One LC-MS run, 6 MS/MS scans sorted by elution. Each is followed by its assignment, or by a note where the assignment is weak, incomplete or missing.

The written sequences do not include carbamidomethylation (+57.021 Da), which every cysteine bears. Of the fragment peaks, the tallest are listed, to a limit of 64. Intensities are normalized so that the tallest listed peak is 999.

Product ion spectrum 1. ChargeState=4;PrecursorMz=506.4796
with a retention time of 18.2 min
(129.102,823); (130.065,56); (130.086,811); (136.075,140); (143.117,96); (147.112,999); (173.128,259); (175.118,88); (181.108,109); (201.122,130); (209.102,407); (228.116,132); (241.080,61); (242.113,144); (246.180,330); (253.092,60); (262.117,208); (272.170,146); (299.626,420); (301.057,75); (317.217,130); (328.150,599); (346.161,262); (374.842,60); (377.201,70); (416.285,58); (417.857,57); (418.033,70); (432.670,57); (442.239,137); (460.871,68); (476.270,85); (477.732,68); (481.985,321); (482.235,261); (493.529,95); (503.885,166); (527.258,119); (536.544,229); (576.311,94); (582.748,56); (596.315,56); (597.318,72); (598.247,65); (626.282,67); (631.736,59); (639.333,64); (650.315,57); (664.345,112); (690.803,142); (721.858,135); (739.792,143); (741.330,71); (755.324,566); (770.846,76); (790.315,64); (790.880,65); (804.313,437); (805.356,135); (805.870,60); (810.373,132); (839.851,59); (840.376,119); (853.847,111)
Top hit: HAHHDLGRES[+79.9663]EEEVAVK
Probability: 95%
Annotation:
y1-H2O 129.102
y1-NH3 130.086
y1 147.112
a2 181.108
b2 209.102
b4 2+ 242.113
y2 246.180
internal HD 253.092
b5 2+ 299.626
y3 317.217
b3-H2O 328.150
b3 346.161
y4 416.285
internal DLGR 442.239
precursor-H3PO4 4+ 481.985
precursor-H3PO4 4+ isotope 482.235
b12 3+ 493.529
b13 3+ 536.544
b5 598.247
y12-H3PO4 2+ 664.345
b12-H3PO4 2+ 690.803
y13-H3PO4 2+ 721.858
b12 2+ 739.792
b13-H3PO4 2+ 755.324
y13 2+ 770.846
b13 2+ 804.313
b15-H3PO4 2+ 840.376
b14 2+ 853.847

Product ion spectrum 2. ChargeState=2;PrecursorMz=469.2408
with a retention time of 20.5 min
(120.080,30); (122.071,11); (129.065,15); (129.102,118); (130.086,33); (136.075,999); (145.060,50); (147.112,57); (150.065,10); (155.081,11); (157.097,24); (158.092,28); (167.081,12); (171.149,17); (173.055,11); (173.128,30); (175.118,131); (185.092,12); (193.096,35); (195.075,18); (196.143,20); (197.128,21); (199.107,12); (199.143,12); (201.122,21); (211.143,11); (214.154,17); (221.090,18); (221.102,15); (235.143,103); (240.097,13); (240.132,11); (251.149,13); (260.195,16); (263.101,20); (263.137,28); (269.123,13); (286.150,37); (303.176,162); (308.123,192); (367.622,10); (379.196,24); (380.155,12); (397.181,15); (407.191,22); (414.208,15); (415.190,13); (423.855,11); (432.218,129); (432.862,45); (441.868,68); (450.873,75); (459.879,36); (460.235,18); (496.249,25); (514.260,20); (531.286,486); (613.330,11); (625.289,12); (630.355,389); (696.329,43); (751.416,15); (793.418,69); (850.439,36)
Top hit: SGYVVEQR
Probability: 99%
Annotation:
immonium Y 136.075
b2 145.060
y1-NH3 158.092
internal VV-CO 171.149
y1 175.118
internal GY-CO 193.096
internal VV 199.143
internal GY 221.090
internal YV-CO 235.143
internal YV 263.137
y2-NH3 286.150
y2 303.176
b3 308.123
a4 379.196
b4 407.191
y3-H2O 414.208
y3-NH3 415.190
y3 432.218
precursor-H2O 2+ 460.235
y4-NH3 514.260
y4 531.286
y5-NH3 613.330
y5 630.355
y6 793.418
y7 850.439

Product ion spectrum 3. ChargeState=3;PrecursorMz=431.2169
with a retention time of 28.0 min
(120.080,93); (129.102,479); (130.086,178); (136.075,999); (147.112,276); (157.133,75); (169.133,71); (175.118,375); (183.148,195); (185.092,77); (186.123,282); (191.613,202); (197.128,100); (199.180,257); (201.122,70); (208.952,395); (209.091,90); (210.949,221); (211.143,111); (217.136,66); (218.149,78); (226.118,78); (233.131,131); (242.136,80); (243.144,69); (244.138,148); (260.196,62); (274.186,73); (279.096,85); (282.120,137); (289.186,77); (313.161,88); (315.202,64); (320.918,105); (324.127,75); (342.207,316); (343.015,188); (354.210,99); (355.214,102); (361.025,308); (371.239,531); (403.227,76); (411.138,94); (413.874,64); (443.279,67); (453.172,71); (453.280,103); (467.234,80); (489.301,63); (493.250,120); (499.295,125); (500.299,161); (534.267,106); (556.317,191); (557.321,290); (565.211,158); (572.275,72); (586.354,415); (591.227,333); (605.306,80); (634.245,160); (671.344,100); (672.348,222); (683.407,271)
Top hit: SRS[+79.9663]PTPPSIAAK
Probability: 90%
Could also be: S[+79.9663]RSPTPPSIAAK (5%)
Annotation under the best match:
y1-H2O 129.102
y1-NH3 130.086
y1 147.112
y2-NH3 201.122
y2 218.149
b2 244.138
y3 289.186
b3-H3PO4 313.161
y7 2+ 342.207
b3 411.138
y5 489.301
y6 586.354
b5-H2O 591.227
y7 683.407

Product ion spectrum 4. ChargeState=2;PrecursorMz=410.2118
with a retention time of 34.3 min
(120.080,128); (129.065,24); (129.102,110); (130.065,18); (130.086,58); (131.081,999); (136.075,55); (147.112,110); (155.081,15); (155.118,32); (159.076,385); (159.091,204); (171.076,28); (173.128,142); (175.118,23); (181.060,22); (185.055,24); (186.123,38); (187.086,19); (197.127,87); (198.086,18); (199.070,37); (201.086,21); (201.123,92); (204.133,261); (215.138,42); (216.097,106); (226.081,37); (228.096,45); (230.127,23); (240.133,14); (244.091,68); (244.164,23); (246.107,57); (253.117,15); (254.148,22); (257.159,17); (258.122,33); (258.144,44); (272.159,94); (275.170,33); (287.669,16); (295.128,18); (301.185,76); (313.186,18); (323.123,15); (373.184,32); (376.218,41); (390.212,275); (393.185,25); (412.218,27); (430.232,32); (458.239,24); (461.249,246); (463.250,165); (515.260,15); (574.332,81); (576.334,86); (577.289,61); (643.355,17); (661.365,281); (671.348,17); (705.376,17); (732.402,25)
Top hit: NELSTQK
Probability: 90%
Annotation:
y1-H2O 129.102
y1-NH3 130.086
y1 147.112
a2 216.097
b2-H2O 226.081
b2 244.091
y2-H2O 257.159
y2-NH3 258.144
y2 275.170
y3 376.218
y4 463.250
y5 576.334
y6 705.376

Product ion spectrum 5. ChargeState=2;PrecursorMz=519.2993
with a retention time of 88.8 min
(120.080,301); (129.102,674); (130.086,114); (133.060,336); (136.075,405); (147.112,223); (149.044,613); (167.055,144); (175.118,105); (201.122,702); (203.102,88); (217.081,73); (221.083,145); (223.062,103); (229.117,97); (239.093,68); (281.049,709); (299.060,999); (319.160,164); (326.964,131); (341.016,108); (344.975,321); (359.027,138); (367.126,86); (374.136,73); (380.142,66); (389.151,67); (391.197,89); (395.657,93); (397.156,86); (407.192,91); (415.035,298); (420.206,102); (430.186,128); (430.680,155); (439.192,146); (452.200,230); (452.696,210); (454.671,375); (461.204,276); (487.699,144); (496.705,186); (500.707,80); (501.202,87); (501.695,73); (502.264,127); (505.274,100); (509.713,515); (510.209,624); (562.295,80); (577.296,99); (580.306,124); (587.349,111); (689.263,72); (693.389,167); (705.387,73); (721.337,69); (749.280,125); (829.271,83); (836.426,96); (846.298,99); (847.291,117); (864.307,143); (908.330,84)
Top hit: DLHTLILVN
Probability: 40%
Annotation:
y1 133.060
a2 201.122
b2 229.117
b5-H2O 562.295
b5 580.306
b6 693.389

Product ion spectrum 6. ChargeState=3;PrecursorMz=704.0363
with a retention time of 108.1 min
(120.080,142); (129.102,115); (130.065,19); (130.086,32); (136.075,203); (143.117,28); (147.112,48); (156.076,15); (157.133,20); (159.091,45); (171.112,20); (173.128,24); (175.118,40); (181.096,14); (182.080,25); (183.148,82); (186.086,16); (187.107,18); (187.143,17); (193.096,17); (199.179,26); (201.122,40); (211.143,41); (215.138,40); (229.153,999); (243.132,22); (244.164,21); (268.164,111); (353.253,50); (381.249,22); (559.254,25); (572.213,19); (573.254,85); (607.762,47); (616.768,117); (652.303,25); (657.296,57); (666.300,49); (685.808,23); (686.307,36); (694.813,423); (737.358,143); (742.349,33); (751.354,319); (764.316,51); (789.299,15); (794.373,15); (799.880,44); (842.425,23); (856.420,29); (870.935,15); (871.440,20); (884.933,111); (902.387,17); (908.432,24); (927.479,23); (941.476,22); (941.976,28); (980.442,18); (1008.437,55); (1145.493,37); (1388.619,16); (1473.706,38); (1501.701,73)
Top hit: YRGEEEPFHSVGLPIGLPL
Probability: 99%
Annotation:
immonium F 120.080
immonium Y 136.075
internal GL-CO 143.117
internal GL 171.112
internal SV 187.107
y2-H2O 211.143
y2 229.153
internal GLP 268.164
y4-H2O 381.249
b9 2+ 573.254
b10-H2O 2+ 607.762
b10 2+ 616.768
b11-H2O 2+ 657.296
b11 2+ 666.300
b12-H2O 2+ 685.808
b12-H2O 2+ isotope 686.307
b12 2+ 694.813
b13-H2O 2+ 742.349
b13 2+ 751.354
b6 764.316
b14 2+ 799.880
b15 2+ 856.420
b16 2+ 884.933
b17 2+ 941.476
b17 2+ isotope 941.976
a8 980.442
b8 1008.437
b9 1145.493
b12 1388.619
a13 1473.706
b13 1501.701

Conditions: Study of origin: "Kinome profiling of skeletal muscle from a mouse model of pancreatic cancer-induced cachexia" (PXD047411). Material from Mus musculus was analysed. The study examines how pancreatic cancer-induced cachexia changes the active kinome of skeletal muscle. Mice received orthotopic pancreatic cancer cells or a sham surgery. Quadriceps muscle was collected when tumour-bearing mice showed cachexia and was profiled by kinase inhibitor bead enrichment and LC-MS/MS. Sample conditions: strain: C57BL/6J; material: quadriceps muscle; extract: multiplexed kinase inhibitor bead enrichment. Protein cleavage by trypsin. Peptides were fragmented with HCD and the spectra were recorded on Q Exactive HF.